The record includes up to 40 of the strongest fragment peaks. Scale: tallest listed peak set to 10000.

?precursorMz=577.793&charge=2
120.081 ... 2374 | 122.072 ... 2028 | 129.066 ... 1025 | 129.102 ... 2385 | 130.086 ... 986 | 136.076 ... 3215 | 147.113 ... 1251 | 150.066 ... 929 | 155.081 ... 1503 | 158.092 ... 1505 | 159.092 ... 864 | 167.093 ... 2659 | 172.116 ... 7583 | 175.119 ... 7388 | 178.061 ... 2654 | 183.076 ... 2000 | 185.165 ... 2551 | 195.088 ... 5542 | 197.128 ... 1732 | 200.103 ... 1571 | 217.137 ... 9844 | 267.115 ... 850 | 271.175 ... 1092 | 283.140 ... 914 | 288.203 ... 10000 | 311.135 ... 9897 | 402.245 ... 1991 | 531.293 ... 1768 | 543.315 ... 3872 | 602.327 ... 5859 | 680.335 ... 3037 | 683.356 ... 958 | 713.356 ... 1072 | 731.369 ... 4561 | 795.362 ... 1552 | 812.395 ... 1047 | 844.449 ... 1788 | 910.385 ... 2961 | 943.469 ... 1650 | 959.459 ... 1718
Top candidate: [-17.0265]-QAQLEAEQVR (confidence 0.99)
Intensity explained: 34%; Source protein: Signal recognition particle receptor FtsY (ftsY, B4EX04); Residues whose order the peaks leave open: Q1-A2, Q8-V9
Identified fragments: 155.08 (a2) | 158.09 (y1-17) | 175.12 (y1) | 183.08 (b2) | 283.14 (a3) | 311.14 (b3) | 402.25 (y3) | 531.29 (y4) | 602.33 (y5) | 713.36 (y6-18) | 731.37 (y6) | 844.45 (y7)

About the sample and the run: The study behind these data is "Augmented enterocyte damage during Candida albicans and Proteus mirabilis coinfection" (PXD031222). The study's record names Candida albicans and Proteus mirabilis HI4320. Sample details: strain: HI4320; medium: KBM cell culture medium; treatment: none (unconditioned medium); time: 5 h. Digestion of the proteins employed trypsin. Measurements were performed with Q Exactive HF as the instrument.